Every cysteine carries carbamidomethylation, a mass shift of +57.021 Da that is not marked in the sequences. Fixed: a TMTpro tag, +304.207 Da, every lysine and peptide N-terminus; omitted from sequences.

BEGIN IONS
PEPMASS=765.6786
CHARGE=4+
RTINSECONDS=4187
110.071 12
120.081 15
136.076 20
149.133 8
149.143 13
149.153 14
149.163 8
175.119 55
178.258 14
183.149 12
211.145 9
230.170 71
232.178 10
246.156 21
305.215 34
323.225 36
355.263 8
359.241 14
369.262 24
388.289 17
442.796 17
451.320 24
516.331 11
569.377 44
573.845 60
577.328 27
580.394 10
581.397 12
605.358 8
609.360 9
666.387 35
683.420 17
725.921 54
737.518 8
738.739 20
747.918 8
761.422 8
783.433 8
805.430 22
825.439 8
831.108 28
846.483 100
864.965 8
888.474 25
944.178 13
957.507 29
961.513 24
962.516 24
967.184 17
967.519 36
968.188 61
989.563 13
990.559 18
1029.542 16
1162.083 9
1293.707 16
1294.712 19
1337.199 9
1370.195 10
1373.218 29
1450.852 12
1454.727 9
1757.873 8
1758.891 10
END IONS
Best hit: KFFDANYDGKDYNPLLAR
Assignment confidence: firm
Modified residues: only the fixed ones
Mass error: +5.1 ppm
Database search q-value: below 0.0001
From protein: Microtubule-associated protein RP/EB family member 3 (Mapre3, Q6PER3)
Position in protein: 113-130
Protein's organism: Mus musculus
Residues the ladder does not order: G9-K10, P14-L15
Fragment assignments: immonium F at 120.081; immonium Y at 136.076; y1 at 175.119; int PL-28 at 183.149; int PL at 211.145; y2 at 246.156; intact tag at 305.215; y3 at 359.241; b1^2 at 369.262; b2^2 at 442.796; b3^2 at 516.331; y5 at 569.377; b4^2 at 573.845; int DGK at 605.358; b5^2 at 609.360; b6^2 at 666.387; y6 at 683.420; y10^2 at 725.921; b1 at 737.518; b11^3 at 738.739; b7^2 at 747.918; precursor-17^4 at 761.422; y11^2 at 783.433; b8^2 at 805.430; int KDYN at 825.439; b13^3 at 831.108; y7 at 846.483; y12^2 at 864.965; y14^2 at 957.507; y8 at 961.513; y8+i at 962.516; y17^2 at 1162.083

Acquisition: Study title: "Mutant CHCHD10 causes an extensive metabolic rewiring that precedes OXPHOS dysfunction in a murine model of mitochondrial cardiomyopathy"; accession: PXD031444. The material is from Mus musculus. The peptides result from digestion with trypsin. Recorded with HCD fragmentation (instrument: Orbitrap Fusion Lumos).